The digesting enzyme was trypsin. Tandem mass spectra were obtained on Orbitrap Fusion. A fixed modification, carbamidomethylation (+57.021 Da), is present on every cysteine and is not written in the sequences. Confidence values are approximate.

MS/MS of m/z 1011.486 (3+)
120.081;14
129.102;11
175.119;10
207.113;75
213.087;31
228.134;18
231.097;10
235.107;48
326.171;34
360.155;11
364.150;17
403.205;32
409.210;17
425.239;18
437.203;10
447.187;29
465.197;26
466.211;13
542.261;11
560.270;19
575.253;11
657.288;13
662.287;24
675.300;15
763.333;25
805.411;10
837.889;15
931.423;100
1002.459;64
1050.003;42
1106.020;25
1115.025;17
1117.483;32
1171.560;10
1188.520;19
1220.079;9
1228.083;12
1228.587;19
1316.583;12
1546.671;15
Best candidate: SFETLNIEPDIVKTEQADAPATSGDNNR 99%
Mods: none
Chemical formula: C127H202N36O50
Theoretical neutral mass: 3031.4371 Da
Bond coverage: 18 of 27
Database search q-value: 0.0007
Measured neutral mass: 3031.436 Da
Fragment matches:
175.119,y1
403.205,y3
575.253,y5
662.287,y6
763.333,y7
931.423,y9
466.211,y9^2
1002.459,y10
1117.483,y11
1188.520,y12
1316.583,y13
1546.671,y15
837.889,y16^2
1050.003,y20^2
1228.083,y23^2
235.107,b2
364.150,b3
465.197,b4
805.411,b7
1106.020,y21-NH3^2
447.187,b4-H2O
560.270,b5-H2O
675.300,b6-NH3
207.113,a2
437.203,a4
213.087,PD internal
228.134,LN internal
231.097,ET internal
326.171,PDI internal
425.239,PDIV internal
120.081,imm(F)
1228.587,y23^2 13C